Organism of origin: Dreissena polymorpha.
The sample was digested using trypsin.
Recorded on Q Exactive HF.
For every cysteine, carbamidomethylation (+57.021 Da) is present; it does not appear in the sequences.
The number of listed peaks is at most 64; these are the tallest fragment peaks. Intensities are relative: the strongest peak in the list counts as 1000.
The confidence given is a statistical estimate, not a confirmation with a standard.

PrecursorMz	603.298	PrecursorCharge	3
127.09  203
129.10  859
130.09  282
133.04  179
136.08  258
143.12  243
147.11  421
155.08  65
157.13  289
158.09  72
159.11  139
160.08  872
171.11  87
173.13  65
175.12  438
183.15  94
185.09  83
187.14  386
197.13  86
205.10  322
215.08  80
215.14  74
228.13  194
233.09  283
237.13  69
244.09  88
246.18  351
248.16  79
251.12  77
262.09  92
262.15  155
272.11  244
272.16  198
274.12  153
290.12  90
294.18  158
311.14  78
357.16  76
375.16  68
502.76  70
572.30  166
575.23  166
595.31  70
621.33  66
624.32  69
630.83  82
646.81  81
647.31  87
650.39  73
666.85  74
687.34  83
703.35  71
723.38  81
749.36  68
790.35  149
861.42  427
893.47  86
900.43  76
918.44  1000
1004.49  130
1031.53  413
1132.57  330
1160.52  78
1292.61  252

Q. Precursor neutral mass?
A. The calculation (m/z − 1.00728) × 3 returns 1806.872 Da.

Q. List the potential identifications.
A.
- MTGIICTIGPSCRDVK (0.99)

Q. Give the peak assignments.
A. [(129.10, "y1-H2O"), (130.09, "y1-NH3"), (133.04, "Imm-C(cam)"), (147.11, "y1"), (205.10, "a2"), (215.08, "b2-H2O"), (233.09, "b2"), (246.18, "y2"), (272.11, "b3-H2O"), (272.16, "internal TGI"), (290.12, "b3"), (646.81, "y11^2"), (647.31, "y11^2+i"), (703.35, "y12^2"), (861.42, "y7"), (900.43, "y8-H2O"), (918.44, "y8"), (1031.53, "y9"), (1132.57, "y10"), (1292.61, "y11")]

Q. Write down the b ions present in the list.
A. b2 and b3.